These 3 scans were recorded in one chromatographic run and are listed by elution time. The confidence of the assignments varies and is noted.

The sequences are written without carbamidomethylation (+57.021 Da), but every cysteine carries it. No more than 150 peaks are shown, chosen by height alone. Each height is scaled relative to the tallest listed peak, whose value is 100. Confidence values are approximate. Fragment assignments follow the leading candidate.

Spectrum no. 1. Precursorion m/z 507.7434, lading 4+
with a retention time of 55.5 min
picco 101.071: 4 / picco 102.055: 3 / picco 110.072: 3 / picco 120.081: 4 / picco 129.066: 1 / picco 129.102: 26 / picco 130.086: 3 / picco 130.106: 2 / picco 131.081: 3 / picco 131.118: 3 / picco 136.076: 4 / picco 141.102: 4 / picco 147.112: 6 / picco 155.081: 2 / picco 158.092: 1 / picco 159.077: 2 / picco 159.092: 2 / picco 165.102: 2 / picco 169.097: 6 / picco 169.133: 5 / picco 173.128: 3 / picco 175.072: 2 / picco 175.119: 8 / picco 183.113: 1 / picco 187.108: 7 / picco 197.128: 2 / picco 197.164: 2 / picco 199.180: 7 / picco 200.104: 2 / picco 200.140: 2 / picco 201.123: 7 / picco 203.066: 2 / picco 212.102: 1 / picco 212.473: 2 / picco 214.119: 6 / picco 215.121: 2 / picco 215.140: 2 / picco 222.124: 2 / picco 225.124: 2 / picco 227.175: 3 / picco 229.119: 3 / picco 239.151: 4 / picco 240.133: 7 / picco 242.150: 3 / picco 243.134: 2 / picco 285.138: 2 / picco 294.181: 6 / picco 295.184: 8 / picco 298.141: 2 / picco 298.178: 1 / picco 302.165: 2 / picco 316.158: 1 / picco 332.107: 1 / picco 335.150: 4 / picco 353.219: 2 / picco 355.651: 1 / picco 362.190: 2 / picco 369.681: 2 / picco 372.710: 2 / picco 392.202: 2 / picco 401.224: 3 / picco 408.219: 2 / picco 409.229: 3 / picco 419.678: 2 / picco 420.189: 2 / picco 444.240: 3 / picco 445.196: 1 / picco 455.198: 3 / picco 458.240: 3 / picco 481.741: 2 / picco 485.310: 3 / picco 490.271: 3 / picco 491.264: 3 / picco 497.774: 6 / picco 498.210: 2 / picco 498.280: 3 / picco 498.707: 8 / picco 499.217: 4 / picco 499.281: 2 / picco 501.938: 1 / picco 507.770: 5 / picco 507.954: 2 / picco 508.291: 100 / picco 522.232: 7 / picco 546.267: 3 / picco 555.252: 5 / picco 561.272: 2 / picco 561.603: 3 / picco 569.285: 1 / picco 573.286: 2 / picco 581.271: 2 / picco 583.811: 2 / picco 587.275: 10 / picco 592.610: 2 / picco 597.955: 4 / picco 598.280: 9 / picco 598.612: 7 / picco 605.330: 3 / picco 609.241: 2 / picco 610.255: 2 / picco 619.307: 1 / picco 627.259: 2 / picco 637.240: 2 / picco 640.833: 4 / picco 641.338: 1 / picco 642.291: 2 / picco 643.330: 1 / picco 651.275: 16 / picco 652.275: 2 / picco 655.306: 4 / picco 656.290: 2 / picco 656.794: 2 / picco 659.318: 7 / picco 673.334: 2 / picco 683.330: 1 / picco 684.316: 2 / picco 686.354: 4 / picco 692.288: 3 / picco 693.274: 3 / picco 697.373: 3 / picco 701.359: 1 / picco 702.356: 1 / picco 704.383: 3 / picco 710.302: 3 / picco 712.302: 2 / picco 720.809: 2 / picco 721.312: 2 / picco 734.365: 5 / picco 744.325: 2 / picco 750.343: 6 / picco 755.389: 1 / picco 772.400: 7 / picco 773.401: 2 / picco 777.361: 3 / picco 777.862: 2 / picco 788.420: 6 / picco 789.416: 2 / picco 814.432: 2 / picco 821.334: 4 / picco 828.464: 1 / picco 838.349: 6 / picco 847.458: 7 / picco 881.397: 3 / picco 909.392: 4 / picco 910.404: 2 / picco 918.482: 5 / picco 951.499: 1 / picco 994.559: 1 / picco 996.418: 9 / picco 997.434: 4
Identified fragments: none
Possible sequences: no reliable match
Neutral mass: 2026.944 Da

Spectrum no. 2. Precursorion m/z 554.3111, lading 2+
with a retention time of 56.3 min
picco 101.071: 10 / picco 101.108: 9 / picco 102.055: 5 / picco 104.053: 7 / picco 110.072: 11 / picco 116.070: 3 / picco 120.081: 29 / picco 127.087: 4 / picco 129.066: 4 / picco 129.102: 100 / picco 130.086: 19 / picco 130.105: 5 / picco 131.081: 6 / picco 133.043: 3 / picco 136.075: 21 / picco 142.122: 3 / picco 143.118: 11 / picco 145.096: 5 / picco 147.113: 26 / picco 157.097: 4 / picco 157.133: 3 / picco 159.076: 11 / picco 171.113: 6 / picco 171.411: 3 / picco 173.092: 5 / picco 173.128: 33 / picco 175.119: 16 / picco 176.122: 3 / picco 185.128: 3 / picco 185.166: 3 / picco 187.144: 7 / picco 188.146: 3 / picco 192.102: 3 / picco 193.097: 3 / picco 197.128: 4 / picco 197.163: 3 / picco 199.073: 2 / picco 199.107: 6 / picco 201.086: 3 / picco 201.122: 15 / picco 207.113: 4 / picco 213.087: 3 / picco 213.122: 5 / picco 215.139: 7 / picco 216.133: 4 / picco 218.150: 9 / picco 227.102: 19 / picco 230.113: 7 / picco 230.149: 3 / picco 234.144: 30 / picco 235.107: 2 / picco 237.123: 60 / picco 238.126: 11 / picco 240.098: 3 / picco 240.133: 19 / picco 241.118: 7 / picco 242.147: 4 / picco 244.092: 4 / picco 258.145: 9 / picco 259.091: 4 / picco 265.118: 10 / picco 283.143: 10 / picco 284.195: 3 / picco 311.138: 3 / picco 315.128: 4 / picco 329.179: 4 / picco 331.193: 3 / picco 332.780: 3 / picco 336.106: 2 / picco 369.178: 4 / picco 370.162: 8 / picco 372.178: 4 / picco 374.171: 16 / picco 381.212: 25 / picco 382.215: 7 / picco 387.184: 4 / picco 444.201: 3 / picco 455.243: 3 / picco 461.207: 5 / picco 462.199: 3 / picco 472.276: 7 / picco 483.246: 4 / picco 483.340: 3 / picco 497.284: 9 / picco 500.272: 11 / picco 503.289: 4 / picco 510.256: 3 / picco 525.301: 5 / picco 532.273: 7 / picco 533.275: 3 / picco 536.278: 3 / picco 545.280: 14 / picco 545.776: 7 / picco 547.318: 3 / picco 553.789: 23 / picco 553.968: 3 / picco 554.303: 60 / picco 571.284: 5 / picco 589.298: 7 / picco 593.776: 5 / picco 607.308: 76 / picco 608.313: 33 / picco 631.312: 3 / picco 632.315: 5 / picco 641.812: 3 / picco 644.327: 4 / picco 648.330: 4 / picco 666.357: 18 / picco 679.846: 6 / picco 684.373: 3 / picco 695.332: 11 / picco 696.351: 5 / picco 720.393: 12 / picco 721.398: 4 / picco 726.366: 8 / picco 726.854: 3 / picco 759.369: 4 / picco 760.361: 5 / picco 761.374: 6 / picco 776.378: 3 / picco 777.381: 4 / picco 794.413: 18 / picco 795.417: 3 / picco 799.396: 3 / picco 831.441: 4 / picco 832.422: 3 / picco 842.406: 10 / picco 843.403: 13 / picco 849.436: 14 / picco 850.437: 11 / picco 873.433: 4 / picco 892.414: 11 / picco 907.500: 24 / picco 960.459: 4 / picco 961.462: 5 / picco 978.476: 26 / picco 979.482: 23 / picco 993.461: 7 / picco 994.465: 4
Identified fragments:
ion	m/z
imm(Q)	101.07
imm(Y)	136.08
a2	173.13
y1	175.12
y1 isotope	176.12
b2	201.12
y4	503.29
y5	666.36
y6-NH3	777.38
y6	794.41
y6 isotope	795.42
y7	907.50
Possible sequences:
* TVIQYQTVR: 85%
Matched intensity: 13%
Bond coverage: 5 of 8
Species: Mus musculus
Neutral mass: 1106.608 Da
Probably co-isolated: KEEIPEFSK, 2+, precursor 553.79. Ions: y1 147.11, y2 234.14, b2 258.15, y3 381.21, b3 387.18, b4 500.27, y4 510.26, y5 607.31, y6 720.39, b6 726.37, y7 849.44, b7 873.43, y8 978.48

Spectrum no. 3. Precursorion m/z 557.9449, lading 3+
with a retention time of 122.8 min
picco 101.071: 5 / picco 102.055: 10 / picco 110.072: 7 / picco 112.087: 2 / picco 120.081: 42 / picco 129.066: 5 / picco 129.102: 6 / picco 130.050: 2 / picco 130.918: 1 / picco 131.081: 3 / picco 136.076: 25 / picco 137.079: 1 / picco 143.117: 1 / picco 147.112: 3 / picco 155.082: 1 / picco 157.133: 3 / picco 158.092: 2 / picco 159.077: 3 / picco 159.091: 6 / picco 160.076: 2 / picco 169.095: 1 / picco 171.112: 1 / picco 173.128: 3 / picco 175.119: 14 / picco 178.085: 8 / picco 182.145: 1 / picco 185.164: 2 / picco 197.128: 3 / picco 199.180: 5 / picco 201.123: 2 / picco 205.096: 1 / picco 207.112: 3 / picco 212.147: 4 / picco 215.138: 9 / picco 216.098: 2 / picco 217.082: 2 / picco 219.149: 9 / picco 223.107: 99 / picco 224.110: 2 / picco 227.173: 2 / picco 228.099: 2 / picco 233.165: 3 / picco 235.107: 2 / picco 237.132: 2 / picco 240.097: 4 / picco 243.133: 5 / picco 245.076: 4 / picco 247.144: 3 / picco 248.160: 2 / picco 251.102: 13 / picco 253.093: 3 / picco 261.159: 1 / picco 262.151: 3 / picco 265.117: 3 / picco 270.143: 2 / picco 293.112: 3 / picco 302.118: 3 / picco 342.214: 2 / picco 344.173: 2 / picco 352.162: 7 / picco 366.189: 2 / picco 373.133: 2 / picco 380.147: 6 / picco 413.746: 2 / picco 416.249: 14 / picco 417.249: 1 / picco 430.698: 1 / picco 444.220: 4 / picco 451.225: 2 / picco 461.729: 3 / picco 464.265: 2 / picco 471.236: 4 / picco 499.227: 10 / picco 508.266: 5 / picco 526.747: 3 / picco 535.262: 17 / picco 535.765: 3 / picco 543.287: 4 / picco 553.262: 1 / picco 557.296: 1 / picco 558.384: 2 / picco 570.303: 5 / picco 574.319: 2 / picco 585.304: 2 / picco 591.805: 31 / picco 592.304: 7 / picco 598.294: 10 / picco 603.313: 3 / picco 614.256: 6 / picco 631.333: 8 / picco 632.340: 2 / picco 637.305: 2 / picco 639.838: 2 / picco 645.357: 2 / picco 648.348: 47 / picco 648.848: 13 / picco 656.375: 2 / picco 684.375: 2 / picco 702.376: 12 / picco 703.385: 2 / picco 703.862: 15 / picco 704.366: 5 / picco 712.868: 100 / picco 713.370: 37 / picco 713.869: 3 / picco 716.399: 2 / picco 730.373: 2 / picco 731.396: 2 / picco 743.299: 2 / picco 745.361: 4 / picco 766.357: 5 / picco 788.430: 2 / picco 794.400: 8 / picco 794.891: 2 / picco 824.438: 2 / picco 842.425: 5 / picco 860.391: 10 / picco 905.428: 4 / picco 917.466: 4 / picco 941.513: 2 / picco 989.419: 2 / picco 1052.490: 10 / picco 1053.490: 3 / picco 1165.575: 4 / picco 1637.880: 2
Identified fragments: none
Possible sequences: no peptide assigned
Neutral mass: 1670.813 Da

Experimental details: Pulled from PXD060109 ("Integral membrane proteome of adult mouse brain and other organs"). The sample was sourced from Mus musculus. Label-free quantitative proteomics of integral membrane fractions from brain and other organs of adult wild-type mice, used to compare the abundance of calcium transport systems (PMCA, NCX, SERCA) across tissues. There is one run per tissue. The sample: genotype: wild type; material: lung; extract: integral membrane fraction (carbonate-extracted); time: adult. Digested with trypsin.